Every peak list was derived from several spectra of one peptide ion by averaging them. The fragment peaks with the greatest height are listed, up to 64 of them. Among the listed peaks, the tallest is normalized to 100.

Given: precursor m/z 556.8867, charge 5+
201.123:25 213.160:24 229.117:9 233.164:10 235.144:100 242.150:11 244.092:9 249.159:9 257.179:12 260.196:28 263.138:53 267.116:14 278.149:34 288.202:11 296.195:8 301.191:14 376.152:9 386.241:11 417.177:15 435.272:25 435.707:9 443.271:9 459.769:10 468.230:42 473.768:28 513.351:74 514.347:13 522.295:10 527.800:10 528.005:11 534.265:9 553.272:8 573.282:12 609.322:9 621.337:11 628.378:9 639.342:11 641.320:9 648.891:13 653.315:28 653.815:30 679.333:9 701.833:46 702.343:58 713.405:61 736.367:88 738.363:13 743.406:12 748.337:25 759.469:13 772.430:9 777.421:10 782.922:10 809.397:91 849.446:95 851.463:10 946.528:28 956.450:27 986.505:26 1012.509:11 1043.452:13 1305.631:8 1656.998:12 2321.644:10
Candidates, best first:
1. KDEIIHPLPAYTPGFDGWDDPLRK (90%)
PTMs: none
Chemical formula: C129H190N32O37
Intensity explained: 23%
Protein: Probable dimethyl sulfoxide reductase chain YnfF (ynfF, P77783)
Protein positions: 659-682
Taxon: Escherichia coli
Residues the ladder does not order: K1-L8, A10-Y11, G14-D16, G17-W18, P21-K24
Peak labels:
y4++ 257.18
int PGFD 417.18
y12+++ 468.23
b8++ 473.77
y4 513.35
y4 iso1 514.35
b9++ 522.30
y5 628.38
b11++ 639.34
y11++ 653.32
y11++ iso1 653.82
y6 743.41
b8 946.53
y8 986.51
y11 1305.63

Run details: Material from Escherichia coli was analysed. MS2 fragmentation method: HCD.